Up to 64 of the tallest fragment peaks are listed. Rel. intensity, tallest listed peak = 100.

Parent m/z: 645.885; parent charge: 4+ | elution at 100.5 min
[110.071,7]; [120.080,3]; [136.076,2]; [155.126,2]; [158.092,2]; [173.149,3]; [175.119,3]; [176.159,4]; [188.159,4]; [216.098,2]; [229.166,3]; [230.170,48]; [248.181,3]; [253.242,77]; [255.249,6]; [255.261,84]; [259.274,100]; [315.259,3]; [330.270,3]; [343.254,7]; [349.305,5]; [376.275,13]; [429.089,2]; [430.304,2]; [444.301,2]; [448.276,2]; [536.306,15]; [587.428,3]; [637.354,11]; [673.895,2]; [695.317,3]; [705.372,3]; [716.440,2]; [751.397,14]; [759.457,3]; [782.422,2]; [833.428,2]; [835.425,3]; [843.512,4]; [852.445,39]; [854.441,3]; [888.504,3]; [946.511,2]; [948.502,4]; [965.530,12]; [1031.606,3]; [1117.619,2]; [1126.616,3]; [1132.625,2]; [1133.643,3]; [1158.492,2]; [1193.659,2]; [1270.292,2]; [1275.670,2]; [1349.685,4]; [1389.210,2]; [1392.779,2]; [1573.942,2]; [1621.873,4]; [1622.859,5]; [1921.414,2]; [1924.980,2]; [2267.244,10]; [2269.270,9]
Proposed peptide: [+229.1629]-LTK[+229.1629]DDK[+229.1629]NIITNTC[+57.0215]K[+229.1629] [confident, 99%]
Elemental formula: C101[13C]16H202N24[15N]4O33S
Share of listed intensity explained: 30%
Cleavages seen: 9 of 13
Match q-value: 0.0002
Protein's organism: Mytilus galloprovincialis
Precursor neutral mass: 2579.511 Da
Order not shown by the fragments: K3-D5, K6-I8
Annotation:
whole tag	230.17
y5	852.45
y2	536.31
y4	751.40
y1	376.28
y6	965.53
y3	637.35
b1	343.25
y6-NH3	948.50
b5	1031.61
a1	315.26
y5-NH3	835.43
b2	444.30

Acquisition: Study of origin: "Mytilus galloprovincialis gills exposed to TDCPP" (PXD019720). Sample from Mytilus galloprovincialis. For digestion, trypsin was used. The instrument used was LTQ Orbitrap Elite.